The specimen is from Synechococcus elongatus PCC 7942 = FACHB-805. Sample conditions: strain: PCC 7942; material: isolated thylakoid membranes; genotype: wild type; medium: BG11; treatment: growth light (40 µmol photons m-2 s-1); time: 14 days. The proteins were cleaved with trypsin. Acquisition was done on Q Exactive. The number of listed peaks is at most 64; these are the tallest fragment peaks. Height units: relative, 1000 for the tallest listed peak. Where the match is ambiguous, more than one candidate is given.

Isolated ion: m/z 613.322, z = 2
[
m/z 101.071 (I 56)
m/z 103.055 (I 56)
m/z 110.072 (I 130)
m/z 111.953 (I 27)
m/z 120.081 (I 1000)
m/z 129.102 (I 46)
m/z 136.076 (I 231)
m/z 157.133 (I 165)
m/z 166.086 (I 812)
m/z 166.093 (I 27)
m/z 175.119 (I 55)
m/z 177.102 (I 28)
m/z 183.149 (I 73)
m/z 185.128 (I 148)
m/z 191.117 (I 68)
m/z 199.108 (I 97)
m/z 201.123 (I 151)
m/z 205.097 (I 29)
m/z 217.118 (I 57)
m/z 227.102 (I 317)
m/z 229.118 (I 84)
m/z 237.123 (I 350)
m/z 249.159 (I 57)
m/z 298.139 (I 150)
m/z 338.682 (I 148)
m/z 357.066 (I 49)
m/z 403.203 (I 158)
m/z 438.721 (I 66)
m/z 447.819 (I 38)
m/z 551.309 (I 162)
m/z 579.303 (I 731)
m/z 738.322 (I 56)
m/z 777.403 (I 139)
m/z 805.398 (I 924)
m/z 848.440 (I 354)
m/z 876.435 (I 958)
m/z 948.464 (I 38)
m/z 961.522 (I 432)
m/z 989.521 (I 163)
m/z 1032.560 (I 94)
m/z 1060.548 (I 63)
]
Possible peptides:
1) RFAGFPEAIAF	secure, 99%
Modifications: none
Labelled peaks:
[
m/z 101.071 (I 56) "?"
m/z 103.055 (I 56) "?"
m/z 110.072 (I 130) "?"
m/z 111.953 (I 27) "?"
m/z 120.081 (I 1000) "imm F"
m/z 129.102 (I 46) "?"
m/z 136.076 (I 231) "?"
m/z 157.133 (I 165) "int(AI-CO)"
m/z 166.086 (I 812) "y1"
m/z 166.093 (I 27) "?"
m/z 175.119 (I 55) "?"
m/z 177.102 (I 28) "int(GF-CO)"
m/z 183.149 (I 73) "?"
m/z 185.128 (I 148) "int(AI)"
m/z 191.117 (I 68) "?"
m/z 199.108 (I 97) "int(PE-CO)"
m/z 201.123 (I 151) "?"
m/z 205.097 (I 29) "int(GF)"
m/z 217.118 (I 57) "?"
m/z 227.102 (I 317) "int(PE)"
m/z 229.118 (I 84) "?"
m/z 237.123 (I 350) "y2"
m/z 249.159 (I 57) "?"
m/z 298.139 (I 150) "int(PEA)"
m/z 338.682 (I 148) "b6(2+)"
m/z 357.066 (I 49) "?"
m/z 403.203 (I 158) "b7(2+)"
m/z 438.721 (I 66) "b8(2+)"
m/z 447.819 (I 38) "?"
m/z 551.309 (I 162) "a5"
m/z 579.303 (I 731) "b5"
m/z 738.322 (I 56) "?"
m/z 777.403 (I 139) "a7"
m/z 805.398 (I 924) "b7"
m/z 848.440 (I 354) "a8"
m/z 876.435 (I 958) "b8"
m/z 948.464 (I 38) "?"
m/z 961.522 (I 432) "a9"
m/z 989.521 (I 163) "b9"
m/z 1032.560 (I 94) "a10"
m/z 1060.548 (I 63) "b10"
]